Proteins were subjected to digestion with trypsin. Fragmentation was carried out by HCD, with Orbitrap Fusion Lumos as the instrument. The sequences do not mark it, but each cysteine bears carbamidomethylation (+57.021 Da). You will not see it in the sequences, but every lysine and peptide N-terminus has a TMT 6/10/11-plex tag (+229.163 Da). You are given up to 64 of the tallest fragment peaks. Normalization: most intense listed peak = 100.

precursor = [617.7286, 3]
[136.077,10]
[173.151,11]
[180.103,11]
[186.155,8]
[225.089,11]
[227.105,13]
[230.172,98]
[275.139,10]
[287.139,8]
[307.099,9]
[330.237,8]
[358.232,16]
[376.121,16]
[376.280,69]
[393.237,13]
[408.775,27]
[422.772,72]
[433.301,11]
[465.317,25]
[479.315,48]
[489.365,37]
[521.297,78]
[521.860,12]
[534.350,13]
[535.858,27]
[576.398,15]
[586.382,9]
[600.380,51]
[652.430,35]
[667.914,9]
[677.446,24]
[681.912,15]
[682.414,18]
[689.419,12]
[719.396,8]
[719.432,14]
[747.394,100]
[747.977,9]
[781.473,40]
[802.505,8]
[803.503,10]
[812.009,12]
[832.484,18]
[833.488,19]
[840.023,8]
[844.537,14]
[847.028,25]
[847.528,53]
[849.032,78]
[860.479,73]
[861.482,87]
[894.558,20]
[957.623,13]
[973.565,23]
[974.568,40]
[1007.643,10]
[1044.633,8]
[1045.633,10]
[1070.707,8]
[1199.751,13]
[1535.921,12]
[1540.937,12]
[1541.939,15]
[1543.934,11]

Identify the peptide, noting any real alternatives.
{"QKELIEYLK": 0.99}

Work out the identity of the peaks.
376.280 y(1)+; 489.365 y(2)+; 652.430 y(3)+; 781.473 y(4)+; 894.558 y(5)+; 1007.643 y(6)+; 358.232 b(1)+; 844.537 b(3)+; 422.772 b(3)++; 957.623 b(4)+; 479.315 b(4)++; 1070.707 b(5)+; 535.858 b(5)++; 1199.751 b(6)+; 600.380 b(6)++; 681.912 b(7)++; 330.237 a(1)+; 136.077 immonium Y; 230.172 tag ion; 682.414 b(7)++ isotope

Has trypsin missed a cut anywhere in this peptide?
missed=1; after K2.

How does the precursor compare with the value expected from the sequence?
The calculated m/z is 617.7235, so the error is +8.3 ppm.

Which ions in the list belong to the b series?
b1, b3, b4, b5, b6 and b7.

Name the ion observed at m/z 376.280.
Peak m/z 376.280 -> y(1)+: the last residue (K), charge 1+.